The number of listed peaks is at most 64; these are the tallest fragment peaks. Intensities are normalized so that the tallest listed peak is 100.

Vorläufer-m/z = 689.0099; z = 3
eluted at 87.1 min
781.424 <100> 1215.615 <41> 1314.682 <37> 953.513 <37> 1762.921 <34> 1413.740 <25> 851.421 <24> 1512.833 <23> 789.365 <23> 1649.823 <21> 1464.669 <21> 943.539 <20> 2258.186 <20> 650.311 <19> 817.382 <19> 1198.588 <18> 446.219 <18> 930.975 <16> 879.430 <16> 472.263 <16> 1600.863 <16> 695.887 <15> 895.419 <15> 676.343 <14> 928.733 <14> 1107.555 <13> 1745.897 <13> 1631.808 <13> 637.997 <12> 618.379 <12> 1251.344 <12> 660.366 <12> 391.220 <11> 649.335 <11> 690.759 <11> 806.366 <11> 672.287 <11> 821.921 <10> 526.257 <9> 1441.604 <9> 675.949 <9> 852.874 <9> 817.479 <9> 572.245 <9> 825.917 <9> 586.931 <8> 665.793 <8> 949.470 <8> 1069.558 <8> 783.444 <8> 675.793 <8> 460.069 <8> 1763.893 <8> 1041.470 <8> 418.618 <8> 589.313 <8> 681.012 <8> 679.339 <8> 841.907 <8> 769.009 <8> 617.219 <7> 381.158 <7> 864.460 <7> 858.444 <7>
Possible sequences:
1. GM(ox)NFSVVVFDTAPTGHTLR [0.90]
Modified residues: oxidation on M2 | Elemental formula: C91H141N25O28S | Calculated monoisotopic mass: 2064.0099 Da | Intensity explained: 36% | Protein match: ATPase GET3 (GET3, O43681) | Precursor neutral mass: 2064.008 Da | Stretches of unproven order: G1-M2, N3-S5, F9-D10, T11-A12, P13-R19
Peak labels: 781.424 = y7, 391.220 = y7^2, 953.513 = y9, 1215.615 = y11, 1314.682 = y12, 1413.740 = y13, 1512.833 = y14, 930.975 = y17^2, 526.257 = y10-NH3^2, 1198.588 = y11-NH3, 649.335 = y12-NH3^2, 1464.669 = b14-H2O

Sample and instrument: The material is from Homo sapiens. The study examines protein persulfidation and total proteome changes in esophageal epithelium across healthy squamous, reflux-exposed (GERD) and metaplastic (Barrett's esophagus) tissue from patients. Experimental models altering hydrogen sulfide levels are also used. Recorded for this sample: material: esophageal biopsy. Proteins were digested with trypsin. Measured on timsTOF Pro 2.